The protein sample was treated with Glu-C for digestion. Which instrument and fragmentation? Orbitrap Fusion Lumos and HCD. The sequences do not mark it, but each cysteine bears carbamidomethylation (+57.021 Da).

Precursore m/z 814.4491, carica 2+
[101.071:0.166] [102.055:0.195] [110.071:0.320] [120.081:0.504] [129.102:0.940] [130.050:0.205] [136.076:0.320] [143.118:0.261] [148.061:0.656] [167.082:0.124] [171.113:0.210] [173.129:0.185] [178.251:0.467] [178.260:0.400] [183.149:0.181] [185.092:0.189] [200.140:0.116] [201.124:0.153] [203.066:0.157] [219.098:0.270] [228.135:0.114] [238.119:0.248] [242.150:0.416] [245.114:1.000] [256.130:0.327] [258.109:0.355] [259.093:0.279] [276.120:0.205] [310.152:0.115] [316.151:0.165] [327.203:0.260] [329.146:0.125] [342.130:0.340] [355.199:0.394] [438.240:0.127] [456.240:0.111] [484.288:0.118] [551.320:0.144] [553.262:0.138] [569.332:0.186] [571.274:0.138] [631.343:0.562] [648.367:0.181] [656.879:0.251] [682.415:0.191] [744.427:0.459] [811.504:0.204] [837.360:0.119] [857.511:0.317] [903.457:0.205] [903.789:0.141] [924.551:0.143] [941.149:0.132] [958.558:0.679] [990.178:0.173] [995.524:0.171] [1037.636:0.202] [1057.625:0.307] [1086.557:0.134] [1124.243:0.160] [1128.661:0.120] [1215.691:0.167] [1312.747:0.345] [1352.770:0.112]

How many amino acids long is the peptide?
Residues: 15.

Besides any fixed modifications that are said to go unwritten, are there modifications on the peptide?
No.

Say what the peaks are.
958.558 (y8); 148.061 (y1); 631.343 (y5); 744.427 (y6); 355.199 (PSAV internal); 258.109 (y2-H2O); 1312.747 (y12); 256.130 (PSA internal); 857.511 (y7); 1057.625 (y9); 259.093 (y2-NH3); 656.879 (y12++); 238.119 (PSA-H2O internal); 130.050 (y1-H2O); 276.120 (y2); 102.055 (imm. E); 569.332 (PSAVTL internal); 648.367 (y12-NH3++); 1215.691 (y11); 101.071 (imm. Q); 316.151 (b3); 203.066 (b2); 553.262 (b6-H2O); 571.274 (b6); 1128.661 (y10); 484.288 (KNLQ internal); 1352.770 (b13)

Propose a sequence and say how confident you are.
{"SDLPSAVTLLKNLQE": "secure"}

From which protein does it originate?
Neuroguidin (NGDN, Q8NEJ9), residues 9 to 23.

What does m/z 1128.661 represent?
Peak m/z 1128.661 -> y10: the last 10 residues (AVTLLKNLQE), charge 1+.

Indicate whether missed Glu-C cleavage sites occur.
Count: 0.